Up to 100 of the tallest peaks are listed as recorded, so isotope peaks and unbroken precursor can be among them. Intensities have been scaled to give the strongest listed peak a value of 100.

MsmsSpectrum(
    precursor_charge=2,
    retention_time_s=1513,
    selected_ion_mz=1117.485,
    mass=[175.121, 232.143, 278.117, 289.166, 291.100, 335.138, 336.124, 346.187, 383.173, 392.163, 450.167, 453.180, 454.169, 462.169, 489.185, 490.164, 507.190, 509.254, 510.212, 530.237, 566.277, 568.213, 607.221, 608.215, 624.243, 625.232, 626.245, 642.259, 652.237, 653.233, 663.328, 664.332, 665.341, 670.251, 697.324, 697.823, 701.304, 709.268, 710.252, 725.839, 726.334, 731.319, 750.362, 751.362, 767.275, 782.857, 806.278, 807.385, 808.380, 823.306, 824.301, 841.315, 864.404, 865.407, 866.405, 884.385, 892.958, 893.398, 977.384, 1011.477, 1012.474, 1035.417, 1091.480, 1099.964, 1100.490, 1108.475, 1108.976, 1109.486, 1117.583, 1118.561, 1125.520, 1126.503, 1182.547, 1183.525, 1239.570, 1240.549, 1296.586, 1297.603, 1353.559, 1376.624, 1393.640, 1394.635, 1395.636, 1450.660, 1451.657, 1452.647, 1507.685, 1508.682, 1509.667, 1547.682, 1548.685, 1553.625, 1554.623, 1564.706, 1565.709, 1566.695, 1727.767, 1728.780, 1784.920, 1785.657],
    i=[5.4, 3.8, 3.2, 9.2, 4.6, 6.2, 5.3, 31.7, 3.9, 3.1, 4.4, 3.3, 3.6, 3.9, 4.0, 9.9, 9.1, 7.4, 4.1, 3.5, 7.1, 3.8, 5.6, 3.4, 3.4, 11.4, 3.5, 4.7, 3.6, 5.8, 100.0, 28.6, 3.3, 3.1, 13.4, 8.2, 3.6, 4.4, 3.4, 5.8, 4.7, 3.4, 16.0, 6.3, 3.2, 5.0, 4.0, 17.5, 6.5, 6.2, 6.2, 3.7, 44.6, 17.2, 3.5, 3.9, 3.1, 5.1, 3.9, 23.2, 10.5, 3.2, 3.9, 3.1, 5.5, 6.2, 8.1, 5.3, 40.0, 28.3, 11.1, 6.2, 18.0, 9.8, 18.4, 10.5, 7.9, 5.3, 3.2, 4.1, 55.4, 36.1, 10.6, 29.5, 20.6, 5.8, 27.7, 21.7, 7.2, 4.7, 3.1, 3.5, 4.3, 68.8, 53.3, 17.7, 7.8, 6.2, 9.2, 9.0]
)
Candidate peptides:
1. DGYNGYGGGPGGGNFGGSPGYGGGR (99%)
Mods: none; Theoretical neutral mass: 2232.9209 Da; Backbone bonds with an ion: 22 of 24; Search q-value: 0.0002; Measured neutral mass: 2232.955 Da; Termini: one end was not made by the enzyme
Peak labels: 663.328 y(7), 1564.706 y(19), 1393.640 y(16), 1565.709 y(19) M+1, 864.404 y(10), 1394.635 y(16) M+1, 346.187 y(4), 1450.660 y(17), 664.332 y(7) M+1, 1507.685 y(18), 1011.477 y(11), 1508.682 y(18) M+1, 1451.657 y(17) M+1, 1239.570 y(14), 1182.547 y(13), 807.385 y(9), 865.407 y(10) M+1, 750.362 y(8), 697.324 y(16)²⁺, 1125.520 y(12), 1395.636 y(16) M+2, 1012.474 y(11) M+1, 490.164 b(5)-NH3, 289.166 y(3), 507.190 b(5), 697.823 y(16)²⁺ M+1, 1108.976 precursor-H2O²⁺ M+1, 1296.586 y(15), 1727.767 y(20), 509.254 y(5), 566.277 y(6), 751.362 y(8) M+1, 1108.475 precursor-H2O²⁺, 335.138 internal-GYN, 823.306 b(9)-H2O, 1728.780 y(20) M+1, 653.233 b(6)-NH3, 725.839 y(17)²⁺, 175.121 y(1), 336.124 b(3), 1109.486 precursor-H2O²⁺ M+2, 782.857 y(19)²⁺, 642.259 a(6), 1547.682 y(19)-NH3, 450.167 b(4), 709.268 b(7)-H2O, 1554.623 b(18)-H2O M+1, 1376.624 y(16)-NH3, 977.384 b(11)-H2O, 383.173 internal-PGGGN, 884.385 y(21)-NH3²⁺, 232.143 y(2), 841.315 b(9), 652.237 b(6)-H2O, 1553.625 b(18)-H2O, 866.405 y(10) M+2, 710.252 b(7)-NH3, 665.341 y(7) M+2, 767.275 b(8)-NH3, 278.117 internal-YN, 392.163 internal-GYNG, 670.251 b(6), 1548.685 y(19)-NH3 M+1

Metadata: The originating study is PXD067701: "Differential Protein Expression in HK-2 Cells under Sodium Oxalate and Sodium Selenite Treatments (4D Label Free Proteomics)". Material from Homo sapiens was analysed. Recorded for this sample: strain: HK-2; material: cells. Peptides were produced with trypsin as the protease. Acquired on Q Exactive with HCD.